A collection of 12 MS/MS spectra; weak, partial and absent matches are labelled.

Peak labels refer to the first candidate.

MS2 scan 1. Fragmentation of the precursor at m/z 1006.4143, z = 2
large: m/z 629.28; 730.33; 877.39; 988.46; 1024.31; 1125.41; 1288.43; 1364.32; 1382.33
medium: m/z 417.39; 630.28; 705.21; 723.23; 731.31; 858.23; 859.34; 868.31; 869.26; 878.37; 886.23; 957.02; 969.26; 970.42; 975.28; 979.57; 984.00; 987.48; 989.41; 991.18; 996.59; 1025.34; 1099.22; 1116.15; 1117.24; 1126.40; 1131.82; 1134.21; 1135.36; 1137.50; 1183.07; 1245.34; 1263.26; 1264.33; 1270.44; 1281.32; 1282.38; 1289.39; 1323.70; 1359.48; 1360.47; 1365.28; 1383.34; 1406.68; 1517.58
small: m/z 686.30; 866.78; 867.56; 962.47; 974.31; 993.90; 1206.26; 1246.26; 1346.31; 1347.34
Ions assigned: 629.28 is y5, 730.33 is y6 +T, 877.39 is y7 +F, 1024.31 is y8 +F, 1125.41 is y9 +T, 1288.43 is y10 +Y, 1359.48 is y11 +A, 1517.58 is y13 +GT, 866.78 is y15^2+ +QS, 723.23 is b7, 886.23 is b8 +Y, 987.48 is b9 +T, 1134.21 is b10 +F, 1281.32 is b11 +F, 1382.33 is b12 +T, 859.34 is y7-18, 1270.44 is y10-18, 705.21 is b7-18, 868.31 is b8-18, 969.26 is b9-18, 1263.26 is b11-18, 1364.32 is b12-18, 996.59 is precursor-18^2+, 630.28 is y5 iso1, 731.31 is y6 iso1, 878.37 is y7 iso1, 970.42 is b9-18 iso1, 1025.34 is y8 iso1, 1126.40 is y9 iso1, 1135.36 is b10 iso1, 1282.38 is b11 iso1, 1289.39 is y10 iso1, 1360.47 is y11 iso1, 1365.28 is b12-18 iso1, 1383.34 is b12 iso1
Suggested sequence: C(mmts)EQSGTAYTFFTPDNQR as its M+1 isotope (confidence 0.90)
Mods: methylthio (MMTS) blocking on C1
Bond coverage: 9 of 16

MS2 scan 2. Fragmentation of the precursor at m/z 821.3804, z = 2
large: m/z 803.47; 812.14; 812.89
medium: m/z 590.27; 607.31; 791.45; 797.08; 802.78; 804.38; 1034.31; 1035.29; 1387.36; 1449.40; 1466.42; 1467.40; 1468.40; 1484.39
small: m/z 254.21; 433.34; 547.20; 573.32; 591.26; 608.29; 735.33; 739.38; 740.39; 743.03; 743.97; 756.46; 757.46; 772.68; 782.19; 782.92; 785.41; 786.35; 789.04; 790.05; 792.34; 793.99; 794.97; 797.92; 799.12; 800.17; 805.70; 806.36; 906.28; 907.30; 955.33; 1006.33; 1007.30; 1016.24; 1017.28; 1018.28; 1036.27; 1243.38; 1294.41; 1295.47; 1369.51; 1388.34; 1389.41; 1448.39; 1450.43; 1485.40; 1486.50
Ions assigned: 607.31 is y5, 955.33 is y8 +GYQ, 1387.36 is y14, 1484.39 is y15 +P, 906.28 is b10, 1034.31 is b11 +Q, 1294.41 is b13 +PY, 1466.42 is b15 +GD, 1017.28 is b11-17, 1448.39 is b15-18, 1449.40 is b15-17, 1006.33 is a11, 812.14 is precursor-18^2+, 608.29 is y5 iso1, 907.30 is b10 iso1, 1018.28 is b11-17 iso1, 1035.29 is b11 iso1, 1295.47 is b13 iso1, 1388.34 is y14 iso1, 1450.43 is b15-17 iso1, 1467.40 is b15 iso1, 1485.40 is y15 iso1
Suggested sequence: RPGSGSGSGYQPYGDR as its M+1 isotope (confidence 0.99)
Mods: none
Bond coverage: 7 of 15
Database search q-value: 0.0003

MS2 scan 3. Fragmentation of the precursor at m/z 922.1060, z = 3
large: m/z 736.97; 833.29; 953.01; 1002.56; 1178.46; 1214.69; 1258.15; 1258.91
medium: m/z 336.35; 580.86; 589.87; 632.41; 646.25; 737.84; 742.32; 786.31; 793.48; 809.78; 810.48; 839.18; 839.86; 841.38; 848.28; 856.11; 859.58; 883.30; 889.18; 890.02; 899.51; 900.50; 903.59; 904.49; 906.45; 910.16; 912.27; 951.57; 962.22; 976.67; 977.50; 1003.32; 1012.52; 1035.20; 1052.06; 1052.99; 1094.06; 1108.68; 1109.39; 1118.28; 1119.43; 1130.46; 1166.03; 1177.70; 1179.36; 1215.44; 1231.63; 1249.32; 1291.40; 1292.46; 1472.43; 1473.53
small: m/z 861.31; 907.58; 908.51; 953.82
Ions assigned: 1118.28 is y9, 1472.43 is y13, 736.97 is y13^2+, 793.48 is y14^2+ +L, 1130.46 is y20^2+, 861.31 is b7, 962.22 is b8 +T, 1178.46 is b10 +SE, 589.87 is b10^2+, 1291.40 is b11 +L, 646.25 is b11^2+, 833.29 is a7, 1119.43 is y9 iso1, 1179.36 is b10 iso1, 1292.46 is b11 iso1, 1473.53 is y13 iso1
Suggested sequence: M(ox)KDLPMETSELPSGLDDDDELIQR as its M+1 isotope (confidence 0.55); MKDLPM(ox)ETSELPSGLDDDDELIQR as its M+1 isotope (confidence 0.30)
The fragments leave the site open.

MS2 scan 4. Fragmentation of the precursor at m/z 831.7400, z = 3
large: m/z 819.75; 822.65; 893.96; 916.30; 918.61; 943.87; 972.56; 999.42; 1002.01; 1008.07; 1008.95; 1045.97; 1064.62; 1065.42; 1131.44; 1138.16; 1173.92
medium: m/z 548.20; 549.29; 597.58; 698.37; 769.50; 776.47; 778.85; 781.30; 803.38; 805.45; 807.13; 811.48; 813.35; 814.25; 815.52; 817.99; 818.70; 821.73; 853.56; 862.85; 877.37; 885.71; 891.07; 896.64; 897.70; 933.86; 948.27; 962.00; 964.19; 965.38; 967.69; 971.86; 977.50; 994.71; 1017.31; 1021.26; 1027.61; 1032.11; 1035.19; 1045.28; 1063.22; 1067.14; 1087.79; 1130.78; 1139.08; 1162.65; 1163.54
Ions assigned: 698.37 is y6, 769.50 is y7 +A, 916.30 is y8 +F, 1017.31 is y9 +T, 862.85 is b15^2+, 1131.44 is b20^2+
Suggested sequence: QFFEGLEIVQN(deam)GITFATDYSGR (confidence 0.50); QFFEGLEIVQNGITFATDYSGR as its M+1 isotope (confidence 0.25); Q(deam)FFEGLEIVQNGITFATDYSGR (confidence 0.10)
A deamidated peptide is hard to tell from a heavier isotope of the unmodified one.

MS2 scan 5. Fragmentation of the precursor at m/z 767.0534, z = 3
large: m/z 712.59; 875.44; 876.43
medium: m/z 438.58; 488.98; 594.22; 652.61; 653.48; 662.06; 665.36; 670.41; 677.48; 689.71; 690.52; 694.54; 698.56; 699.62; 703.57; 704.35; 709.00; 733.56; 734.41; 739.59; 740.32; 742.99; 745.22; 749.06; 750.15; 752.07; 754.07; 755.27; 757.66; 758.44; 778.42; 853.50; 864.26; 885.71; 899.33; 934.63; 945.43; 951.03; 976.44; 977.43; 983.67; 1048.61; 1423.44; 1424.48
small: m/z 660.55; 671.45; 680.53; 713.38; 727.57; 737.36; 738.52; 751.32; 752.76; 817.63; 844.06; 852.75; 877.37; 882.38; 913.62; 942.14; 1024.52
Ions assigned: 594.22 is y5, 665.36 is y6 +A, 778.42 is y7 +L, 875.44 is y8 +P, 976.44 is y9 +T, 488.98 is y9^2+, 660.55 is y12^2+ +ETL, 709.00 is y13^2+ +P, 951.03 is y17^2+, 1024.52 is y18^2+ +M(ox), 882.38 is b7, 662.06 is b11^2+, 712.59 is b12^2+ +T, 945.43 is b17^2+, 864.26 is b7-18, 752.07 is b13-18^2+, 876.43 is y8 iso1, 977.43 is y9 iso1
Suggested sequence: SYM(ox)LNEKPETLTPLANAYAR as its M+1 isotope (confidence 0.99)
Mods: oxidation on M3
Bond coverage: 10 of 19
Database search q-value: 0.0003

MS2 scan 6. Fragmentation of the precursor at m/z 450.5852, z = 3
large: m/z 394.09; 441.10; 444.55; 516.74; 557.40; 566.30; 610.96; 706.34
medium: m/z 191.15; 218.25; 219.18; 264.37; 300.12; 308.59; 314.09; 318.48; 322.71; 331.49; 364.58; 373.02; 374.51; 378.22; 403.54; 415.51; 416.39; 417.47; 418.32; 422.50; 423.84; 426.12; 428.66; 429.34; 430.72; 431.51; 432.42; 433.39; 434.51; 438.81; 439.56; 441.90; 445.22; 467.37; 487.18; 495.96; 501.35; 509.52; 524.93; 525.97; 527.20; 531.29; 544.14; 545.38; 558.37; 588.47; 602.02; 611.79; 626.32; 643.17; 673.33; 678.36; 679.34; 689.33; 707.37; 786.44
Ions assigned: 218.25 is y2 +AK, 557.40 is y5 +LIL, 706.34 is y6 +C(mmts), 403.54 is y7^2+ +V, 524.93 is y9^2+ +KD, 610.96 is y11^2+ +GD, 429.34 is b4, 544.14 is b5 +D, 566.30 is b10^2+, 527.20 is b5-17, 602.02 is b11^2+ or y11-18^2+, 558.37 is y5 iso1, 707.37 is y6 iso1
Suggested sequence: KGDKDVC(mmts)LILAK as its M+1 isotope (confidence 0.99)
Mods: methylthio (MMTS) blocking on C7
Bond coverage: 7 of 11
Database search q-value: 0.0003

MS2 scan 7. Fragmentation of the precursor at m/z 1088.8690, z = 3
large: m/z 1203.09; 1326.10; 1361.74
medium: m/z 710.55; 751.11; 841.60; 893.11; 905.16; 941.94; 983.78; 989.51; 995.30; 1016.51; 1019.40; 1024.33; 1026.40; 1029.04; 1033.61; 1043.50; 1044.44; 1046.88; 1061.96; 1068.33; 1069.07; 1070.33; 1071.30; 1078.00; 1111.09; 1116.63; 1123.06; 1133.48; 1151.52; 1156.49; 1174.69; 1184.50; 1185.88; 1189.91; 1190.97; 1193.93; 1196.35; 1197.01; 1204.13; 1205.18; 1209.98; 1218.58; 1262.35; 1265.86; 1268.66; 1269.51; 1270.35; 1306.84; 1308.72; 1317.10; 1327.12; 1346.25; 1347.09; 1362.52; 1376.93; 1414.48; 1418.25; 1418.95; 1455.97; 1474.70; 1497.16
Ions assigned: 751.11 is y12^2+, 893.11 is y15^2+ +NAV, 1043.50 is y18^2+ +STI, 1174.69 is y20^2+ +DF, 1268.66 is y22^2+ +MG, 1326.10 is y23^2+ +D, 1361.74 is y24^2+ +A, 1418.25 is y25^2+ +L, 1474.70 is y26^2+ +L, 983.78 is y26^3+, 989.51 is y8-18, 710.55 is b7-18, 841.60 is b8-18
Suggested sequence: TTILLADMGDFSTINAVYSENFKEPYPAR as its M+1 isotope (confidence 0.75)

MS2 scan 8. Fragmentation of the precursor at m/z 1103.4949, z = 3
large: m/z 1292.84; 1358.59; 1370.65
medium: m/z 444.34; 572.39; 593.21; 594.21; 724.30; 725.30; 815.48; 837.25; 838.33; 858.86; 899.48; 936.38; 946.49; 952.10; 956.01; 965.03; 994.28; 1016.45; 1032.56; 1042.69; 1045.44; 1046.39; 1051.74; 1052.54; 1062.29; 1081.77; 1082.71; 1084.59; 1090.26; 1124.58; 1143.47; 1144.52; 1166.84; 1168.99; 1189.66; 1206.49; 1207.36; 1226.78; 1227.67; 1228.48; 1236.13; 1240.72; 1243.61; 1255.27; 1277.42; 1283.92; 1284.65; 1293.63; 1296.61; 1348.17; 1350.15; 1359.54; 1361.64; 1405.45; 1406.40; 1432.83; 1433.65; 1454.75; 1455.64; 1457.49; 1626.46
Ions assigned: 444.34 is y4, 593.21 is y5 +C(mmts), 724.30 is y6 +M, 837.25 is y7 +L, 936.38 is y8 +V, 1124.58 is y10 +TS, 1255.27 is y11 +M, 952.10 is y18^2+, 1016.45 is y19^2+ +Q, 1051.74 is y20^2+ +A, 994.28 is b9, 1206.49 is b11 +IV, 1277.42 is b12 +A, 1405.45 is b13 +Q, 1236.13 is b24^2+, 1292.84 is b25^2+ +L, 1358.59 is b26^2+ +M, 1432.83 is b27^2+ +C(mmts), 594.21 is y5 iso1, 725.30 is y6 iso1, 838.33 is y7 iso1, 1207.36 is b11 iso1
Suggested sequence: NYDGDVQSDIVAQGYGSLGLMTSVLMC(mmts)PDGR as its M+1 isotope (confidence 0.45); NYDGDVQSDIVAQ(deam)GYGSLGLMTSVLMC(mmts)PDGR (confidence 0.35)
A deamidated peptide is hard to tell from a heavier isotope of the unmodified one.

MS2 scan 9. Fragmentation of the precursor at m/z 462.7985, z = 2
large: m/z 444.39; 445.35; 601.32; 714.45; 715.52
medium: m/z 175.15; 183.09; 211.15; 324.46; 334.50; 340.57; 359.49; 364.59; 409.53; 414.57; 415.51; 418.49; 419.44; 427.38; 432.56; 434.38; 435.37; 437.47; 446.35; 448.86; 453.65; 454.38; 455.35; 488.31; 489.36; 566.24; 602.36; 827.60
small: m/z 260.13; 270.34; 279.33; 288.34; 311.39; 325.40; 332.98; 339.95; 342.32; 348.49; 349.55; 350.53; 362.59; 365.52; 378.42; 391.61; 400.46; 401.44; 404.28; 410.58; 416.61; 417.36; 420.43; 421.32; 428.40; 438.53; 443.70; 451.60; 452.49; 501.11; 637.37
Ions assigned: 175.15 is y1 +R, 288.34 is y2 +I, 488.31 is y4 +EA, 601.32 is y5 +L, 714.45 is y6 +L, 827.60 is y7 +I, 211.15 is b2 +PI, 437.47 is b4 +LL, 637.37 is b6 +EA, 183.09 is a2, 453.65 is precursor-18^2+, 438.53 is b4 iso1, 489.36 is y4 iso1, 602.36 is y5 iso1, 715.52 is y6 iso1
Suggested sequence: PILLEAIR (confidence 0.99)
Mods: none
Bond coverage: 6 of 7
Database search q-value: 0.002

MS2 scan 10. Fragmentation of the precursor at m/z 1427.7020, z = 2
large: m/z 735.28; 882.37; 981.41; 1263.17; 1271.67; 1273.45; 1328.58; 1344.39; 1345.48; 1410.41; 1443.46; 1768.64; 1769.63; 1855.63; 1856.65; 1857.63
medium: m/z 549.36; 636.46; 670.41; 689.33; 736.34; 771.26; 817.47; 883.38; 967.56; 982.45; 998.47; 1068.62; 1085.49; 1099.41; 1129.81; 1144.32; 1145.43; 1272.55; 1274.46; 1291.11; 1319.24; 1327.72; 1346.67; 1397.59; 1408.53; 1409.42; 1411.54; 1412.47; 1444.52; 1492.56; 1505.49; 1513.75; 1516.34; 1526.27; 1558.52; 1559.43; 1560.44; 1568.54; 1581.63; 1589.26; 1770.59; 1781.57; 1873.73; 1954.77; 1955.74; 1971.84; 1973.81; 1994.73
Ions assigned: 735.28 is y6, 882.37 is y7 +F, 981.41 is y8 +V, 1144.32 is y9 +Y, 1273.45 is y10 +E, 1344.39 is y11 +A, 1443.46 is y12 +V, 1558.52 is y13 +D, 1768.64 is y15 +PL, 1855.63 is y16 +S, 1271.67 is y22^2+, 1328.58 is y23^2+ +L, 998.47 is b9, 1085.49 is b10 +S, 1410.41 is b13 +PLD, 1971.84 is b18, 689.33 is b7-18, 817.47 is b8-18, 1492.56 is b14-17, 1954.77 is b18-17, 736.34 is y6 iso1, 883.38 is y7 iso1, 982.45 is y8 iso1, 1145.43 is y9 iso1, 1274.46 is y10 iso1, 1345.48 is y11 iso1, 1411.54 is b13 iso1, 1444.52 is y12 iso1, 1559.43 is y13 iso1, 1856.65 is y16 iso1, 1955.74 is b18-17 iso1
Suggested sequence: TPLPLNAQYSPLDVAEYVFWTGDEK as its M+1 isotope (confidence 0.99)
Mods: none
Bond coverage: 12 of 24
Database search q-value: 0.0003

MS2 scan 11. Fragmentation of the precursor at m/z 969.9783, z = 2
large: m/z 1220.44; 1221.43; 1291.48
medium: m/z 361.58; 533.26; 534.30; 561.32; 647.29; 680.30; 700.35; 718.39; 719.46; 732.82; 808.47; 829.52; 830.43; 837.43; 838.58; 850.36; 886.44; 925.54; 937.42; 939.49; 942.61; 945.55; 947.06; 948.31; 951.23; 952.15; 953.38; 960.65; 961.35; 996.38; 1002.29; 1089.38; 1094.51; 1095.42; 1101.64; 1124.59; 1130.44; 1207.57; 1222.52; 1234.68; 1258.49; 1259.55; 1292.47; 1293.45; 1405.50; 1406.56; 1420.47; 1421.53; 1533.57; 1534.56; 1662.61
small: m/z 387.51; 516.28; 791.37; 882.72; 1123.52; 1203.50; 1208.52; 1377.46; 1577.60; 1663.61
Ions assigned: 533.26 is y4, 680.30 is y5 +F, 808.47 is y6 +Q, 937.42 is y7 +E, 1123.52 is y8 +W, 1220.44 is y9 +P, 1291.48 is y10 +A, 1420.47 is y11 +E, 1533.57 is y12 +L, 1662.61 is y13 +E, 647.29 is b5, 718.39 is b6 +A, 1130.44 is b9 +PWE, 1258.49 is b10 +Q, 1405.50 is b11 +F, 516.28 is y4-17, 791.37 is y6-17, 1203.50 is y9-17, 700.35 is b6-18, 960.65 is precursor-18^2+, 961.35 is precursor-17^2+, 534.30 is y4 iso1, 719.46 is b6 iso1, 1221.43 is y9 iso1, 1259.55 is b10 iso1, 1292.47 is y10 iso1, 1406.56 is b11 iso1, 1421.53 is y11 iso1, 1534.56 is y12 iso1, 1663.61 is y13 iso1
Suggested sequence: KFELEAPWEQFPNFR as its M+1 isotope (confidence 0.99)
Mods: none
Bond coverage: 10 of 14
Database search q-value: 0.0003

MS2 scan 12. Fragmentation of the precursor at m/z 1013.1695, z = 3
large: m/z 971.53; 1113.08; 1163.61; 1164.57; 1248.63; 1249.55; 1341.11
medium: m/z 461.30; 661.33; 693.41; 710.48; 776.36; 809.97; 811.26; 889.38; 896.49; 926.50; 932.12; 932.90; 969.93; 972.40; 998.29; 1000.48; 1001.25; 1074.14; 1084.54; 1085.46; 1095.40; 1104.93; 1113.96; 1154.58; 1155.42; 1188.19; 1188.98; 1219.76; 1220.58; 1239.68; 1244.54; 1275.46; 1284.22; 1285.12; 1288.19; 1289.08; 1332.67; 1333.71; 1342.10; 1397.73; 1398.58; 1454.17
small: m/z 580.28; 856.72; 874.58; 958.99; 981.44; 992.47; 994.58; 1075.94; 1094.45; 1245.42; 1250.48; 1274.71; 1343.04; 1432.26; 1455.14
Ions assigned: 461.30 is y4, 661.33 is y6 +AE, 889.38 is y8 +VE, 1244.54 is y11 +PEE, 874.58 is y15^2+, 971.53 is y17^2+ +GH, 1084.54 is y19^2+ +PE, 1113.08 is y20^2+ +G, 1163.61 is y21^2+ +T, 1248.63 is y23^2+ +GI, 1284.22 is y24^2+ +A, 1341.11 is y25^2+ +N, 1397.73 is y26^2+ +L, 932.12 is y26^3+, 1454.17 is y27^2+ +L, 969.93 is y27^3+, 710.48 is b7, 1094.45 is b11, 896.49 is b17^2+, 1074.14 is b20^2+ +PEE, 1188.19 is b22^2+ +VE, 1288.19 is b24^2+ +AE, 580.28 is b6-17, 693.41 is b7-17, 1245.42 is y11 iso1
Suggested sequence: KLLNAGITGPEGHEMSRPEEVEAEATNR as its M+2 isotope (confidence 0.99)
Mods: none
Bond coverage: 14 of 27
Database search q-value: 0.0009

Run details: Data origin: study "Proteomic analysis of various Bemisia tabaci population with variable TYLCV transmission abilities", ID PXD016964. Organism of origin: Bemisia tabaci. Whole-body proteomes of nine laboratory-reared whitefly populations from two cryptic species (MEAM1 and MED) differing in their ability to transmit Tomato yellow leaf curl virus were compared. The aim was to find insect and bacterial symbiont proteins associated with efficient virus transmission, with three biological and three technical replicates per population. Digestion enzyme: trypsin. Spectra from LTQ Orbitrap Velos. Fragments were measured at unit resolution, so match them within 0.5 m/z.